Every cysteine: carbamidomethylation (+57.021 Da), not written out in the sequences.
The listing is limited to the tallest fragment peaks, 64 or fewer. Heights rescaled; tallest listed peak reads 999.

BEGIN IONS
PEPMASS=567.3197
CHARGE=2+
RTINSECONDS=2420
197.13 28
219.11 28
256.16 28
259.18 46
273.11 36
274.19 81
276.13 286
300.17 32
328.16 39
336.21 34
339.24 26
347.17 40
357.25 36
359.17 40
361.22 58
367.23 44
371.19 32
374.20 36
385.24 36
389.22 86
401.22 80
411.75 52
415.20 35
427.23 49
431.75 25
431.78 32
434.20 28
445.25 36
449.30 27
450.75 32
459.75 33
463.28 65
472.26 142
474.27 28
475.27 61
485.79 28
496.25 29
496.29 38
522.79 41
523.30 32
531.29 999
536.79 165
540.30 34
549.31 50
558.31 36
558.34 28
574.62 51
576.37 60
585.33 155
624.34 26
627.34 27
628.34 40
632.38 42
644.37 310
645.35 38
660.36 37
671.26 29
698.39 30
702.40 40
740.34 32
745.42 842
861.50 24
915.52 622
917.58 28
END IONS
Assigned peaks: y2 +VR 274.19, y4 +AE 474.27, y5 +G 531.29, y6 +L 644.37, y7 +T 745.42, y9 +GL 915.52, b2 +AF 219.11, b3 +G 276.13, b4 +L 389.22, b7 +TLG 660.36, y6-NH3 627.34, y10-H2O^2+ 522.79, b5-H2O 472.26, b6-H2O 585.33, a4 361.22, a7 632.38, p-H2O^2+ 558.31, internal-LGAE 371.19, internal-GLTL 385.24
Suggested sequence: AFGLTLGAEVR (very high)
Chemical formula: C51H84N14O15 | Calculated mass: 1132.6241 Da | Precursor error: +0.7 ppm | Share of listed intensity explained: 68% | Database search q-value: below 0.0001 | Protein: Porphobilinogen deaminase (hemC, B8GXG1) | Order not fixed by the main ion series: A1-F2, A8-E9, V10-R11

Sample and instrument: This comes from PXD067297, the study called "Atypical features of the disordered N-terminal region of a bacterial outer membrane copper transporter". This sample is of Caulobacter vibrioides NA1000 origin. Enzyme used for proteolysis: trypsin. The measurements were made on timsTOF Pro.